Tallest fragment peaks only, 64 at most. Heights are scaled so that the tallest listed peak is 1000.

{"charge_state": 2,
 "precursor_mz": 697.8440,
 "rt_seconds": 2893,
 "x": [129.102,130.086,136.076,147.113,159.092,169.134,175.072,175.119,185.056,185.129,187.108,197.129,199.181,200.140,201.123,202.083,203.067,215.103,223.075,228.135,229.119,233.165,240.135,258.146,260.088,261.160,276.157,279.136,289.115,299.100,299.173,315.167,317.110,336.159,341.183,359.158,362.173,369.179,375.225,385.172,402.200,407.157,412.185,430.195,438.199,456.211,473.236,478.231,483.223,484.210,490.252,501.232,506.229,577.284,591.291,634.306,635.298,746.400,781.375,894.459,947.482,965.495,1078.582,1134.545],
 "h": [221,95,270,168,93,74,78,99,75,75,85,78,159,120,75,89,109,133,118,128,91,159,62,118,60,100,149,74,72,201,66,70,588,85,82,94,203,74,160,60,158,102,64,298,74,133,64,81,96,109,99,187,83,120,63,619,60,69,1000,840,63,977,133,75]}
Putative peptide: DSNLALFGSDVEK
Confidence: firm, 99%
Modifications: none
Calculated mass: 1393.6725 Da
Observed mass: 1393.673 Da
Assigned peaks: 129.102: y1-H2O+ | 130.086: y1-NH3+ | 147.113: y1+ | 175.072: a2+ | 185.056: b2-H2O+ | 185.129: internal-LA | 187.108: internal-DV-CO | 200.140: internal-NL-CO | 201.123: internal-VE-CO | 202.083: internal-SN | 203.067: b2+ | 215.103: internal-DV | 228.135: internal-NL | 229.119: internal-VE | 233.165: internal-LF-CO | 258.146: y2-H2O+ | 260.088: internal-GSD | 261.160: internal-LF | 276.157: y2+ | 289.115: a3+ | 299.100: b3-H2O+ | 299.173: internal-NLA | 315.167: internal-SNL | 317.110: b3+ | 359.158: internal-GSDV | 375.225: y3+ | 402.200: a4+ | 407.157: internal-FGSD | 412.185: b4-H2O+ | 430.195: b4+ | 473.236: a5+ | 483.223: b5-H2O+ | 484.210: b5-NH3+ | 490.252: y4+ | 501.232: b5+ | 577.284: y5+ | 634.306: y6+ | 781.375: y7+ | 894.459: y8+ | 947.482: y9-H2O+ | 965.495: y9+ | 1078.582: y10+

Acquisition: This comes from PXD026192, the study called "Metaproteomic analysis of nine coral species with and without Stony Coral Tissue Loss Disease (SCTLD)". Sample conditions: organism: Pseudodiploria clivosa; material: coral nubbin (tissue with skeleton). The enzyme used for digestion was trypsin. The peptides were measured on Orbitrap Fusion Lumos.